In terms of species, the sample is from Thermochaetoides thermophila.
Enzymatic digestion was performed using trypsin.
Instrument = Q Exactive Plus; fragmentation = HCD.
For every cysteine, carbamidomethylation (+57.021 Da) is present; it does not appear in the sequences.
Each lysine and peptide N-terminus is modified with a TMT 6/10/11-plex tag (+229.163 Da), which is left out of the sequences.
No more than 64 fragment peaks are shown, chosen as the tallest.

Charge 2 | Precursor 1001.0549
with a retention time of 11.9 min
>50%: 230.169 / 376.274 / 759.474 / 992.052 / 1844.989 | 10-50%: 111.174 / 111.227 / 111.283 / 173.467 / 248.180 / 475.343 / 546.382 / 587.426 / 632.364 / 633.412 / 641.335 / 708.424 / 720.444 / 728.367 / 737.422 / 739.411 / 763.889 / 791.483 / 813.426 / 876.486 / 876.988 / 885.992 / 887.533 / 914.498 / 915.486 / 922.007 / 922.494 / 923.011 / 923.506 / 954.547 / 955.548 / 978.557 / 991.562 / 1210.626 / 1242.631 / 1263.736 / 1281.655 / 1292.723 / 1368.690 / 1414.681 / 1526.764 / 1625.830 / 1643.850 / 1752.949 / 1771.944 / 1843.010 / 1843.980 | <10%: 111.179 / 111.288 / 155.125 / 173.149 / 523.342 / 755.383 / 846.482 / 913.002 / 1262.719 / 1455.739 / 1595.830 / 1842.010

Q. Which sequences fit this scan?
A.
1. KGDQCYASSAVK, 99%

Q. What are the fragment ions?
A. 376.274: y1, 475.343: y2, 546.382: y3, 633.412: y4, 720.444: y5, 791.483: y6, 954.547: y7, 1242.631: y9, 1414.681: y11, 587.426: b1, 759.474: b3, 887.533: b4, 1210.626: b6, 1281.655: b7, 641.335: b7²⁺, 1368.690: b8, 1455.739: b9, 728.367: b9²⁺, 1526.764: b10, 763.889: b10²⁺, 1625.830: b11, 813.426: b11²⁺, 992.052: p-H2O²⁺, 230.169: cleaved tag